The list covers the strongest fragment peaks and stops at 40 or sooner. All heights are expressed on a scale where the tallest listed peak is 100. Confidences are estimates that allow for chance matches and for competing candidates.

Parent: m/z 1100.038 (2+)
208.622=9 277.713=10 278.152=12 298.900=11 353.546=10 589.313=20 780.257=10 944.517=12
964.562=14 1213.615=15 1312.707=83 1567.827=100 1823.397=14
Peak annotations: y6 at 589.313 | y15 at 1312.707 | y18 +PSA at 1567.827
Leading candidate: DSSPSSAPSAPSGAGLLGAPHPAPA, probability 60% or something else, probability 40%

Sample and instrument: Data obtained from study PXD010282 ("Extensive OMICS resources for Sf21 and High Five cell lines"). Organisms in this study: Spodoptera frugiperda and Trichoplusia ni. Sample details: strain: High Five; material: cells; extract: tryptic peptides, high pH reversed-phase prefractionated; method: MaxQuant Andromeda peak list, HCD FTMS. Proteins were digested with trypsin. The peak lists were processed by MaxQuant, which moves fragments of known charge to their 1+ m/z.